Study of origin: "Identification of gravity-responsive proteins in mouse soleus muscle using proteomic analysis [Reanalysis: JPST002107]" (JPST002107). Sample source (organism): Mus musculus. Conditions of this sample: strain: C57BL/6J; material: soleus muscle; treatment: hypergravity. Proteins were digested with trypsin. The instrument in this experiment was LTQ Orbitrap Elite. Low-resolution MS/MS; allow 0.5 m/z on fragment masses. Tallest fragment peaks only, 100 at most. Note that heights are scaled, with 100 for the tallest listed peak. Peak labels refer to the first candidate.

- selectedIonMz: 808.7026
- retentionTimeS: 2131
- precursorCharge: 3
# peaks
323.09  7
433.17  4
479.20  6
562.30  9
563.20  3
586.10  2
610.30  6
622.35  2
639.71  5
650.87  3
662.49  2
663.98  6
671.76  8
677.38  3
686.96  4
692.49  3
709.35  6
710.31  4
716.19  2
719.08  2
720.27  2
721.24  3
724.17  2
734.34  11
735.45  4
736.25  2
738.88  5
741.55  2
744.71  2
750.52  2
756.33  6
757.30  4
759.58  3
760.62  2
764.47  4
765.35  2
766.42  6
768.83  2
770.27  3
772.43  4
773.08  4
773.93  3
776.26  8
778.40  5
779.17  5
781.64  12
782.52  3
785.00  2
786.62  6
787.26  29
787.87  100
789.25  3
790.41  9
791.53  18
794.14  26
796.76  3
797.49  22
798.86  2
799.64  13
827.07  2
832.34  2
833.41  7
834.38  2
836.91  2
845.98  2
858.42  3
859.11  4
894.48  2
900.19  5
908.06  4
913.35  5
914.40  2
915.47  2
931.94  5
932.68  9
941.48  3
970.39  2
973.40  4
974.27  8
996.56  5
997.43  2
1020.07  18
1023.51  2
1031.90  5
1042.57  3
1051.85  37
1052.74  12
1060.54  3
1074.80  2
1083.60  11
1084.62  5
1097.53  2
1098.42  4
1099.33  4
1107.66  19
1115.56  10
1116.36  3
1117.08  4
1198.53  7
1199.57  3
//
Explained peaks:
323.09 b2
433.17 y4
479.20 b4
562.30 y5
563.20 y5 iso1
610.30 b5
671.76 b12^2
677.38 y6
709.35 b6
734.34 y7
735.45 y7 iso1
756.33 y14^2
766.42 b7
787.26 b14-H2O^2
833.41 y8
834.38 y8 iso1
858.42 y16^2
913.35 b8
914.40 b8 iso1
931.94 b17^2
970.39 b9
973.40 y18^2
1051.85 y20^2
1083.60 y10
1084.62 y10 iso1
1098.42 b10
1115.56 y21^2
1198.53 y11
1199.57 y11 iso1
Peptide call: H(+57.02)QGVMVGM(+15.99)GQKDSYVGDEAQSK
Chance of being right: 50%
Could also be: (+57.02)-HQGVMVGM(+15.99)GQKDSYVGDEAQSK (35%)
These differ only in where the modification sits.
Neutral mass: 2423.086 Da